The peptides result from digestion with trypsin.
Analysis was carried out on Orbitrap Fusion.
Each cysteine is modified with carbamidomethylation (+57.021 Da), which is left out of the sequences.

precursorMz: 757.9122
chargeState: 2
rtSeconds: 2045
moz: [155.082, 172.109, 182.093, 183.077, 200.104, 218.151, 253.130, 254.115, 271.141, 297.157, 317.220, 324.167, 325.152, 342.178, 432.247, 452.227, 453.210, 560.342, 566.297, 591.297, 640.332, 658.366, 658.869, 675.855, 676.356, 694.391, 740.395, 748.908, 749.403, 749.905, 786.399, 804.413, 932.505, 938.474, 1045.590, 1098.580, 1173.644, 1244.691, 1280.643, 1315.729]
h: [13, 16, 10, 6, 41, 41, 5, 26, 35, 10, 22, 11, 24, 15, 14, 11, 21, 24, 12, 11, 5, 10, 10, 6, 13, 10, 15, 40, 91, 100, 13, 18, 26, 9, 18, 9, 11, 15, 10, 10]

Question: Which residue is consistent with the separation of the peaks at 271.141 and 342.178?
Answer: The residue mass of alanine (A) is 71.037, which matches the gap of 71.037.

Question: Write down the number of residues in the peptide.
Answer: Residues: 14.

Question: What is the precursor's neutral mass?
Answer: Result 1513.810 Da; calc: (m/z − 1.00728) × 2.

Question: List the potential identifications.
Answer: QAAAQLKEDKDVAK
ID confidence: near certain, 99%

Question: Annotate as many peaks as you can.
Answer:
- 218.15: y2
- 317.22: y3
- 432.25: y4
- 560.34: y5
- 804.41: y7
- 932.51: y8
- 1045.59: y9
- 1173.64: y10
- 1244.69: y11
- 1315.73: y12
- 658.37: y12^2
- 200.10: b2
- 271.14: b3
- 342.18: b4
- 786.40: y7-H2O
- 182.09: b2-H2O
- 183.08: b2-NH3
- 253.13: b3-H2O
- 254.12: b3-NH3
- 324.17: b4-H2O
- 325.15: b4-NH3
- 452.23: b5-H2O
- 453.21: b5-NH3
- 566.30: b6-NH3
- 694.39: b7-NH3
- 591.30: b11-NH3^2
- 1280.64: b12-NH3
- 640.33: b12-H2O^2
- 675.86: b13-H2O^2
- 172.11: a2
- 748.91: p-H2O^2
- 749.40: p-NH3^2
- 658.87: y12^2+i
- 749.91: p-NH3^2+i

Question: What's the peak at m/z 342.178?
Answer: Assignment for m/z 342.178: b4, i.e. the first 4 residues (QAAA), charge 1+.